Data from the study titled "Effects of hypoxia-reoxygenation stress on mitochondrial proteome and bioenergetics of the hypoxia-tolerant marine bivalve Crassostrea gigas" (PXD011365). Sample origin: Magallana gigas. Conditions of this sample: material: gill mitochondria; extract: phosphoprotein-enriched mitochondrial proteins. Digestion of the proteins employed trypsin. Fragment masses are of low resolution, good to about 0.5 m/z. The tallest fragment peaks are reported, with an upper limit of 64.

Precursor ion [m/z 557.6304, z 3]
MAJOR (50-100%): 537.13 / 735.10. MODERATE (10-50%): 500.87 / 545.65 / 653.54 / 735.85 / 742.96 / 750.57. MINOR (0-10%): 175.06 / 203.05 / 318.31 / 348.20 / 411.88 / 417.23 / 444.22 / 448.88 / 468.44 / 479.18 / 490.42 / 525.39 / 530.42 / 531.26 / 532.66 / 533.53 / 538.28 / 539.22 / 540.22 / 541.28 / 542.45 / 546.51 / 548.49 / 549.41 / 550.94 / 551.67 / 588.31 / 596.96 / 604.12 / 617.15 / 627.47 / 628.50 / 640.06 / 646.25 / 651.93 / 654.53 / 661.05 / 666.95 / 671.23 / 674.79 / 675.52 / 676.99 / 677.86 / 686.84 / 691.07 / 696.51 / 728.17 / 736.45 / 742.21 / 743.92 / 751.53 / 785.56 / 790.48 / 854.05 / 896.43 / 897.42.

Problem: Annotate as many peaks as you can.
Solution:
ion	m/z
y7(2+)	468.44
y9(2+) +QE	596.96
y10(2+) +L	653.54
y11(2+) +Y	735.10
y11(3+)	490.42
y12(2+) +T	785.56
b2 +TT	203.05
b4 +YL	479.18
b6 +QE	736.45
b3-18	348.20

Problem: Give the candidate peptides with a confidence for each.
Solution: TTYLQELIDKYQR
P(correct): 99%
Also possible: none in contention

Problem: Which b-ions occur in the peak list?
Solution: b2, b4 and b6.

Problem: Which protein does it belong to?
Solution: non-specific serine/threonine protein kinase (A0A8W8IPC4), residues 272 to 284 (shared; other genes: 2).

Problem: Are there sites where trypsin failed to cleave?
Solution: 1 altogether: after K10.

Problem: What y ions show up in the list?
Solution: y7, y9, y10, y11 and y12.